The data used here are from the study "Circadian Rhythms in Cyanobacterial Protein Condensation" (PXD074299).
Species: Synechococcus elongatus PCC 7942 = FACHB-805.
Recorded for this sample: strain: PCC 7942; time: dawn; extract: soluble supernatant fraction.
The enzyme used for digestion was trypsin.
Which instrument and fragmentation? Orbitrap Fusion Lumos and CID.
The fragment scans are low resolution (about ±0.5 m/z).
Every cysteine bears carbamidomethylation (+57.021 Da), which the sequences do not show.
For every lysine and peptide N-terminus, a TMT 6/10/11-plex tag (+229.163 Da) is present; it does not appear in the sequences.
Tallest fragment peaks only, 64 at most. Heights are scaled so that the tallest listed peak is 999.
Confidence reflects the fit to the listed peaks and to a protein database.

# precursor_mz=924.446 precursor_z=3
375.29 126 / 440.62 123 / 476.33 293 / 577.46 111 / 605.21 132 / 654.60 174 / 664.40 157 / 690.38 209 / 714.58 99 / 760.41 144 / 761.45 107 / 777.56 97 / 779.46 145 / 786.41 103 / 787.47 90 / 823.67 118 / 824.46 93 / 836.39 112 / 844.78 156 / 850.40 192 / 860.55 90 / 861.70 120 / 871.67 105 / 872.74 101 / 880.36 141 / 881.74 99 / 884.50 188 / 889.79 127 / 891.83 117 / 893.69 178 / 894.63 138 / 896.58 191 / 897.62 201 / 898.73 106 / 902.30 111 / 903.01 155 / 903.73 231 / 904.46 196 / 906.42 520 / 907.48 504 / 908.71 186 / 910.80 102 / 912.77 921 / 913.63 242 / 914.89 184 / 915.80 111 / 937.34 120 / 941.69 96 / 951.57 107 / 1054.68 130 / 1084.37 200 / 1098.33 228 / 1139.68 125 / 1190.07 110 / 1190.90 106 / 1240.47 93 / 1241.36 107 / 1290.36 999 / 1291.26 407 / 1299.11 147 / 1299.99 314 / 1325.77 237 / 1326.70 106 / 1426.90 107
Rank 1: YVIAM(+15.99)GACTITGGM(+15.99)FSADSTTTVR, probability 0.99
Modified residues: oxidation on M5 and oxidation on M14
Chemical formula: C114[13C]4H192N29[15N]O40S3
Theoretical neutral mass: 2770.3179 Da
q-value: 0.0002
Source protein: NAD(P)H-quinone oxidoreductase subunit K (ndhK, Q31P08)
Species: Synechococcus elongatus
Measured neutral mass: 2770.316 Da
Annotation: y3 (375.29), y4 (476.33), y6 (664.40), y7 (779.46), y8 (850.40), y17^2 (910.80), b5 (823.67), b6 (880.36), b7 (951.57), b10 (1325.77), b11 (1426.90), b14^2 (844.78), b18^2 (1054.68), b19^2 (1098.33), b23^2 (1299.11), b20-H2O^2 (1139.68), b23-H2O^2 (1290.36), y5 or a3 (577.46), y10 or y21^2 (1084.37), y23^2 or b21-H2O^2 (1190.07), b10 M+1 (1326.70)